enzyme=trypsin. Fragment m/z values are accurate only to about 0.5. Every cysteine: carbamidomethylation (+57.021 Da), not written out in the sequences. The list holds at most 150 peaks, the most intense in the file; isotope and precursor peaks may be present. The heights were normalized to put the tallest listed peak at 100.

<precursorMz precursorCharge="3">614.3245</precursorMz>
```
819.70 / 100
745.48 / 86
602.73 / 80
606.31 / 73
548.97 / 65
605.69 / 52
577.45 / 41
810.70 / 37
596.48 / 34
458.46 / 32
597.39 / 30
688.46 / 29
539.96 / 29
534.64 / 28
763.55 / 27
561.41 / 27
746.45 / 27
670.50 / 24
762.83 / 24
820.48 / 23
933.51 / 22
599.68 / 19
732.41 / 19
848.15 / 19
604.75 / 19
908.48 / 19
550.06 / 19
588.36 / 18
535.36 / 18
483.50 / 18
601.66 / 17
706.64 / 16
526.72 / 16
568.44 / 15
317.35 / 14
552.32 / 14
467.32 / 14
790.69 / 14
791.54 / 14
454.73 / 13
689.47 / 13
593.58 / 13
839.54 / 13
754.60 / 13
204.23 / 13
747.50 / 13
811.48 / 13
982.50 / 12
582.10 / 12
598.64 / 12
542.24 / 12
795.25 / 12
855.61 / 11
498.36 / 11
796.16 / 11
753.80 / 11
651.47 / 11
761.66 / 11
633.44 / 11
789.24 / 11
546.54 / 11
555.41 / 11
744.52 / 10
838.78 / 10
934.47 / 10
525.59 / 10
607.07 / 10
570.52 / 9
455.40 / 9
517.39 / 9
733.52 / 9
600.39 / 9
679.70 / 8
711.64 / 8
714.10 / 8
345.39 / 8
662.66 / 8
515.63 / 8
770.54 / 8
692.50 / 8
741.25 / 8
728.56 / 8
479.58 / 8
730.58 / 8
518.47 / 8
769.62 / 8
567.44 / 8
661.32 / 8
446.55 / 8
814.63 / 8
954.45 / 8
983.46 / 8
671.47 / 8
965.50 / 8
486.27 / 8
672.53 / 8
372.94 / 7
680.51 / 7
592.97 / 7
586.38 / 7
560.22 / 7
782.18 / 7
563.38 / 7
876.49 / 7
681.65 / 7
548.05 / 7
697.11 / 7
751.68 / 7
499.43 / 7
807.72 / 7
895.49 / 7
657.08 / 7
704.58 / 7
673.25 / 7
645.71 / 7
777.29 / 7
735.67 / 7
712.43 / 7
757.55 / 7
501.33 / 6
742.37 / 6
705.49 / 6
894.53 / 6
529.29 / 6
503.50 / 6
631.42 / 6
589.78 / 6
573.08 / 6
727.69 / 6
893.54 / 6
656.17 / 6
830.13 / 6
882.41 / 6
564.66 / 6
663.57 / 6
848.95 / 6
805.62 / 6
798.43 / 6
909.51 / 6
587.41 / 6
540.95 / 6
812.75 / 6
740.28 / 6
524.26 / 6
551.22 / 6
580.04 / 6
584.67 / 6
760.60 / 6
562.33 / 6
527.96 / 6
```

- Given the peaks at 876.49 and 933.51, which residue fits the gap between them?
  Subtraction gives 57.02, which matches the residue mass of glycine (G) (57.02).

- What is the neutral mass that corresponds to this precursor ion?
  It is 1839.952 Da, since (m/z − 1.00728) × 3 gives that value.

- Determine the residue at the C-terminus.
  K = lysine.

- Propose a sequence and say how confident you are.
  REIVSFGSGYGGNSLLGK
Est. probability: 99%

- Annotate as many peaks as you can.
  204.23 -> y2, 317.35 -> y3, 517.39 -> y5, 631.42 -> y6, 688.46 -> y7, 745.48 -> y8, 908.48 -> y9, 454.73 -> y9^2, 965.50 -> y10, 483.50 -> y10^2, 526.72 -> y11^2, 555.41 -> y12^2, 498.36 -> b4, 732.41 -> b6, 876.49 -> b8, 933.51 -> b9, 467.32 -> b9^2, 548.97 -> b10^2, 577.45 -> b11^2, 605.69 -> b12^2, 706.64 -> b14^2, 762.83 -> b15^2, 819.70 -> b16^2, 848.15 -> b17^2, 458.46 -> b9-H2O^2, 810.70 -> b16-H2O^2, 689.47 -> y7 isotope, 733.52 -> b6 isotope, 746.45 -> y8 isotope, 909.51 -> y9 isotope, 934.47 -> b9 isotope

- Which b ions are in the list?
  b4, b6, b8, b9, b10, b11, b12, b14, b15, b16 and b17.

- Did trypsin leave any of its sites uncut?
  1, after R1.

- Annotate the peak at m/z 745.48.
  It is y8 at m/z 745.48: the last 8 residues (GGNSLLGK), charge 1+.